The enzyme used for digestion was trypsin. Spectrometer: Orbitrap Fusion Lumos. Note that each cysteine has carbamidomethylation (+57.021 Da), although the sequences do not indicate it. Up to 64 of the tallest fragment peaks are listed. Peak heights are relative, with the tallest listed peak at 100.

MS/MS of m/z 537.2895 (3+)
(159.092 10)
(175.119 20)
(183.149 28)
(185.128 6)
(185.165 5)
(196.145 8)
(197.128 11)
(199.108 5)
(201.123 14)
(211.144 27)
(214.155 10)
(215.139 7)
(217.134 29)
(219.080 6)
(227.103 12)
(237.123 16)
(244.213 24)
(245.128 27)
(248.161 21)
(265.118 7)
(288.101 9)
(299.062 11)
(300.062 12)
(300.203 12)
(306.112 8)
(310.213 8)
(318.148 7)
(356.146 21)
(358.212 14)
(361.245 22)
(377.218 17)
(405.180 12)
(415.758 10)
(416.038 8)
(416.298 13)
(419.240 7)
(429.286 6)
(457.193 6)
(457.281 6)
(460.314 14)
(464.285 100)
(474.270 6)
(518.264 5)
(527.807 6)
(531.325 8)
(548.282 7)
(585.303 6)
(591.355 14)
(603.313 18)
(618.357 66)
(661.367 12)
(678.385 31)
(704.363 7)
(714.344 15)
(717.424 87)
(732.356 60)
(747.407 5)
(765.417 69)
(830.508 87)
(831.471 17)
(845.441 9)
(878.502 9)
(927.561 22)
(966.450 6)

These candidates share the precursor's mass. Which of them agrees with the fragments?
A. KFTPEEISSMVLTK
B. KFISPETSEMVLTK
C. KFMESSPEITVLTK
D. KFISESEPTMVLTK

KFTPEEISSMVLTK, labeled A.

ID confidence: 99%
Peak assignments:
ion	m/z
y2	248.161
y3	361.245
y4	460.314
y5	591.355
y6	678.385
y7	765.417
y8	878.502
b3	377.218
b4	474.270
b5	603.313
b6	732.356
b7	845.441
y7-H2O	747.407
b5-H2O	585.303
b6-H2O	714.344
a6	704.363
int(SSM-H2O)	288.101
int(SSM)	306.112
int(SMV)	318.148
int(PEE)	356.146
int(SSMV)	405.180
int(TPEE)	457.193
Probably mixed in: QIGIIEPFR, 2+, precursor 536.81. Ions: y1 175.119, y3 419.240, y4 548.282, y5 661.367, y7 831.471